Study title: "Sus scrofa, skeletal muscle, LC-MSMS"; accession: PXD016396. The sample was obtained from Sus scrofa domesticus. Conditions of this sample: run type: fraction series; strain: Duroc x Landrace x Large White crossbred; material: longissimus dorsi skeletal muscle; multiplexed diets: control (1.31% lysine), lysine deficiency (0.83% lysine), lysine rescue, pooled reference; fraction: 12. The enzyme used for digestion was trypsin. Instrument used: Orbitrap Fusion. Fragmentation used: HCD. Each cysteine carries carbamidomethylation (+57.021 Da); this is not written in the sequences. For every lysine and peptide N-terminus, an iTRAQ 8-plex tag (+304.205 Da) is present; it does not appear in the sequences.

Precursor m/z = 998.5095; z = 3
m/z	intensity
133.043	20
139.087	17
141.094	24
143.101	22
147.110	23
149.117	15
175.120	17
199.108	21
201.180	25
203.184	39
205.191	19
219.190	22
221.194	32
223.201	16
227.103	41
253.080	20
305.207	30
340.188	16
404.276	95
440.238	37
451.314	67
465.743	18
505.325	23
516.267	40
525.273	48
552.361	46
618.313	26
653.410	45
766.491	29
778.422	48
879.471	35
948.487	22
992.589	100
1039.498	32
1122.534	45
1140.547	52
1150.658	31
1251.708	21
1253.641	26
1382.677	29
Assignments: y1 at 451.314, y2 at 552.361, y3 at 653.410, y4 at 766.491, y6 at 992.589, y8 at 1150.658, y9 at 1251.708, b1 at 404.276, b2 at 505.325, b5 at 778.422, b6 at 879.471, b7 at 1039.498, b8 at 1140.547, b9 at 1253.641, b10 at 1382.677, b8-18 at 1122.534, int TP at 199.108, int PE at 227.103, int PEL at 340.188, immonium C(cam) at 133.043
Shortlist:
1) VTTGDTCTLECTVTGTPELTTK 0.99
Chemical formula: C111[13C]14H213N31[15N]2O46S2
Mass error: -4.3 ppm
Bond coverage: 15 of 21
Order not fixed by the main ion series: T3-D5, C11-V13, G15-T16, P17-E18